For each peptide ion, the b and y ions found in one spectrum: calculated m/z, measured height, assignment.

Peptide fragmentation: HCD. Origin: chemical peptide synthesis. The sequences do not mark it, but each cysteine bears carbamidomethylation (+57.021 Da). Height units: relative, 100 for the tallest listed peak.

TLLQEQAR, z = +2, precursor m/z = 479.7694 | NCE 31
175.119 [5] (y1)
215.139 [35] (b2)
246.156 [4] (y2)
316.162 [2] (y5++)
328.223 [3] (b3)
372.704 [4] (y6++)
374.215 [9] (y3)
429.246 [1] (y7++)
456.282 [1] (b4)
503.257 [31] (y4)
631.316 [55] (y5)
744.400 [100] (y6)
857.484 [3] (y7)

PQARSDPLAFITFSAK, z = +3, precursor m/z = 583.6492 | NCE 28
147.113 [7] (y1)
218.150 [4] (y2)
226.119 [7] (b2)
328.162 [100] (b6++)
333.695 [4] (y6++)
376.688 [30] (b7++)
407.229 [8] (y7++)
433.230 [69] (b8++)
442.747 [3] (y8++)
452.250 [11] (y4)
453.257 [3] (b4)
468.749 [66] (b9++)
542.283 [23] (b10++)
547.816 [7] (y10++)
553.298 [46] (y5)
598.825 [4] (b11++)
649.349 [5] (b12++)
655.316 [21] (b6)
666.382 [40] (y6)
726.896 [1] (y13++)
752.369 [13] (b7)
762.414 [17] (y14++)
766.399 [2] (b14++)
813.451 [51] (y7)
826.444 [17] (y15++)
865.453 [17] (b8)
884.488 [49] (y8)
936.490 [23] (b9)
997.572 [3] (y9)
1083.558 [7] (b10)
1094.625 [23] (y10)

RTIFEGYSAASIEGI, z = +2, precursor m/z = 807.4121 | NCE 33
132.102 [54] (y1)
189.123 [40] (y2)
318.166 [24] (y3)
371.240 [14] (b3)
431.250 [7] (y4)
434.222 [10] (b7++)
477.738 [25] (b8++)
513.256 [14] (b9++)
518.309 [19] (b4)
548.775 [19] (b10++)
647.351 [40] (b5)
704.373 [26] (b6)
867.436 [49] (b7)
954.468 [42] (b8)
1025.505 [62] (b9)
1096.542 [70] (b10)
1183.574 [100] (b11)
1296.658 [43] (b12)
1425.701 [20] (b13)
1482.722 [9] (b14)

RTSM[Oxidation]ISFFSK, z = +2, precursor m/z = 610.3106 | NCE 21
147.113 [53] (y1)
234.145 [99] (y2)
346.673 [9] (b6++)
381.213 [44] (y3)
481.736 [9] (y8++)
493.742 [16] (b8++)
528.282 [17] (y4)
537.258 [20] (b9++)
605.308 [25] (b5)
615.314 [16] (y5)
692.340 [20] (b6)
839.408 [68] (b7)
986.476 [100] (b8)
1063.513 [8] (y9)
1073.508 [67] (b9)

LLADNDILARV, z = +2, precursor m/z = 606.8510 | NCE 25
118.086 [1] (y1)
227.175 [85] (b2)
274.187 [13] (y2)
298.213 [15] (b3)
345.224 [20] (y3)
400.735 [1] (y7++)
413.239 [8] (b4)
458.309 [29] (y4)
493.767 [13] (y9++)
527.282 [3] (b5)
548.311 [12] (b10++)
550.309 [16] (y10++)
571.393 [14] (y5)
642.309 [6] (b6)
686.420 [10] (y6)
755.393 [3] (b7)
800.462 [14] (y7)
868.477 [2] (b8)
915.489 [27] (y8)
939.515 [1] (b9)
986.527 [100] (y9)
1099.611 [6] (y10)

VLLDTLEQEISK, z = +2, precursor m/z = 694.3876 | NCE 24
147.113 [8] (y1)
213.160 [100] (b2)
234.145 [20] (y2)
326.244 [20] (b3)
347.229 [7] (y3)
441.271 [13] (b4)
474.256 [2] (y8++)
476.271 [7] (y4)
531.769 [2] (y9++)
542.318 [8] (b5)
588.311 [24] (y10++)
604.330 [13] (y5)
644.853 [8] (y11++)
655.403 [6] (b6)
733.373 [34] (y6)
784.445 [3] (b7)
846.457 [21] (y7)
912.504 [3] (b8)
947.504 [28] (y8)
1041.546 [4] (b9)
1062.531 [49] (y9)
1154.630 [3] (b10)
1175.615 [65] (y10)
1288.699 [4] (y11)